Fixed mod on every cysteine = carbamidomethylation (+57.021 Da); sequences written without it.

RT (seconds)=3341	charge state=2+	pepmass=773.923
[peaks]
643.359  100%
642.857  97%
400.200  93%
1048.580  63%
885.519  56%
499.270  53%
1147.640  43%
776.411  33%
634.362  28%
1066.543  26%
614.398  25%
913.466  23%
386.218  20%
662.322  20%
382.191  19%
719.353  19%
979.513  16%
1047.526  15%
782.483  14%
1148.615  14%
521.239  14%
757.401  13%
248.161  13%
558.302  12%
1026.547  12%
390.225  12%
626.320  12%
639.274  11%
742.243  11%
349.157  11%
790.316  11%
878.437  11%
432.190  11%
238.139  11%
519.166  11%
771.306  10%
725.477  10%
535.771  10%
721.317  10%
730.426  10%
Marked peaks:
- y5, 614.398
- y8 +GVD, 885.519
- y9 +Y, 1048.580
- y10 +V, 1147.640
- y11++ +H, 642.857
- b3 +YVH, 400.200
- b4 +V, 499.270
- b5 +Y, 662.322
- b6 +G, 719.353
- b3-H2O, 382.191
- y11++ 13C, 643.359
Interpretation: YVHVYGVDNILVR (99%)
PTMs: none
Molecular formula: C72H111N19O19
Calculated mass: 1545.8304 Da
Matched intensity: 59%
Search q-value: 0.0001
Residues the ladder does not order: Y1-V2, V7-D8, N9-R13

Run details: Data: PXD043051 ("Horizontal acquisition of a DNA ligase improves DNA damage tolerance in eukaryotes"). Biological source: Adineta vaga. Sample conditions: material: whole animal soluble protein extract. The sample was digested using trypsin. Data acquired on timsTOF Pro.